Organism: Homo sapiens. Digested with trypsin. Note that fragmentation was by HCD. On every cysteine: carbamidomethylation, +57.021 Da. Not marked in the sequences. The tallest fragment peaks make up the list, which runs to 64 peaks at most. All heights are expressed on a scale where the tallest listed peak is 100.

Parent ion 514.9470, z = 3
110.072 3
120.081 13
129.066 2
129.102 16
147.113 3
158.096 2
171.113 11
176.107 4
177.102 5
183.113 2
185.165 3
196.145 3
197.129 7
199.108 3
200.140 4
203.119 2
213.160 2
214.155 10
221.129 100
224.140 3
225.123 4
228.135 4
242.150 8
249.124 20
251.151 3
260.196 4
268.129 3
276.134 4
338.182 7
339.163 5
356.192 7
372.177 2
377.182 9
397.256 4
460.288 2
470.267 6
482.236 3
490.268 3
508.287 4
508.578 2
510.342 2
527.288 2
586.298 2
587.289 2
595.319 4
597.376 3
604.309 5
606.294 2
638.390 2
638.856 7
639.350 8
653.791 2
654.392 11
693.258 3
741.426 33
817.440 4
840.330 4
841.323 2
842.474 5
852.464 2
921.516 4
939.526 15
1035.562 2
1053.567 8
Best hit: TFQINPTSGSLHLK (confidence 0.99)
PTMs: none
Calculated monoisotopic mass: 1541.8202 Da
Precursor error: -0.7 ppm
Explained intensity: 80%
From protein: Protocadherin beta-7 (PCDHB7, Q9Y5E2)
Position in protein: 291-304
Annotation:
110.072 3 H immonium
120.081 13 F immonium
129.066 2 none
129.102 16 y1-H2O
147.113 3 y1
158.096 2 none
171.113 11 PT-CO internal
176.107 4 none
177.102 5 none
183.113 2 none
185.165 3 none
196.145 3 none
197.129 7 none
199.108 3 PT internal
200.140 4 IN-CO internal
203.119 2 none
213.160 2 none
214.155 10 QI-CO internal
221.129 100 a2
224.140 3 none
225.123 4 none
228.135 4 IN internal
242.150 8 QI internal
249.124 20 b2
251.151 3 LH internal
260.196 4 y2
268.129 3 none
276.134 4 FQ internal
338.182 7 SLH internal
339.163 5 none
356.192 7 QIN internal
372.177 2 none
377.182 9 b3
397.256 4 y3
460.288 2 none
470.267 6 y9^2+
482.236 3 none
490.268 3 b4
508.287 4 none
508.578 2 none
510.342 2 y4
527.288 2 y10^2+
586.298 2 b5-H2O
587.289 2 none
595.319 4 none
597.376 3 y5
604.309 5 b5
606.294 2 none
638.390 2 none
638.856 7 y12-H2O^2+
639.350 8 y12-NH3^2+
653.791 2 none
654.392 11 y6
693.258 3 none
741.426 33 y7
817.440 4 none
840.330 4 none
841.323 2 none
842.474 5 y8
852.464 2 none
921.516 4 y9-H2O
939.526 15 y9
1035.562 2 y10-H2O
1053.567 8 y10